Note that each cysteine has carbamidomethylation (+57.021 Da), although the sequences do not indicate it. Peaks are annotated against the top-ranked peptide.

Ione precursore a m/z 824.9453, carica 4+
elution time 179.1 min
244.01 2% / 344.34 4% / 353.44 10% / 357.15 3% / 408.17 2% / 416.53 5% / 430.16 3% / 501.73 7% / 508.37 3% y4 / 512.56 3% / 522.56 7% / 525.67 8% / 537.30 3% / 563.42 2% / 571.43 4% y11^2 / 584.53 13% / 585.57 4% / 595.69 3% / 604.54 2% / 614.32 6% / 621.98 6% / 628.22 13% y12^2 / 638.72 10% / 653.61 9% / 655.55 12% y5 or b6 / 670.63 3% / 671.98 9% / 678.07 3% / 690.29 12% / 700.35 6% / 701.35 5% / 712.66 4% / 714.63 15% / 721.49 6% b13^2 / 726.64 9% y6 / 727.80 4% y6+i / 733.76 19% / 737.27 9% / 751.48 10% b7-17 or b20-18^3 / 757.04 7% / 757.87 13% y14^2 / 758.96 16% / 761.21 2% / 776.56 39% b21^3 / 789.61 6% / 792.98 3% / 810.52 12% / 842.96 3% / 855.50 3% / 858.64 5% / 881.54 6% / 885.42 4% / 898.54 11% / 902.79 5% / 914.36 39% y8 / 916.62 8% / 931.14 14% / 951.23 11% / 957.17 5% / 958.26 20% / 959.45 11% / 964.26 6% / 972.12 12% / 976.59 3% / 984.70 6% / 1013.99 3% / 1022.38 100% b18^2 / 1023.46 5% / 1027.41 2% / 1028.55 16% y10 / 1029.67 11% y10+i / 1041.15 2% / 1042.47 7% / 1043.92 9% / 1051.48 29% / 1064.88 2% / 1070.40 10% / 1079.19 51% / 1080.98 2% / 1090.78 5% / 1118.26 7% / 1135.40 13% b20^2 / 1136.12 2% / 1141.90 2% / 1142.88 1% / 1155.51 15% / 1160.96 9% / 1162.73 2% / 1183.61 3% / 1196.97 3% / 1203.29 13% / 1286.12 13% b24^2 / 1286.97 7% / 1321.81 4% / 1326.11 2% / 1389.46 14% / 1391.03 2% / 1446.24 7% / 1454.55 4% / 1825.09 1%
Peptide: VADKIQLISNMLDKVNEMIIGGGMAFTFLK
Confidence in the match: probable, 90%
Alternative assignments: nothing close
Mods: none
Error: +4.2 ppm
Explained intensity: 34%
Backbone bonds with an ion: 9 of 29
Species: Bos taurus
Precursor neutral mass: 3295.752 Da

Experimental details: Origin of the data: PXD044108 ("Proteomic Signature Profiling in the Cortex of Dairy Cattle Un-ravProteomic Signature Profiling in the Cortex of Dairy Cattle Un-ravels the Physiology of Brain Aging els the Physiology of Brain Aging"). This one is from Bos taurus. Experimental condition: material: brain cortex; health: healthy; treatment: adult (7-12 years). Protein digestion was performed with trypsin. The measurements used LTQ Orbitrap as the mass spectrometer and CID for fragmentation. The fragment scans are low resolution (about ±0.5 m/z).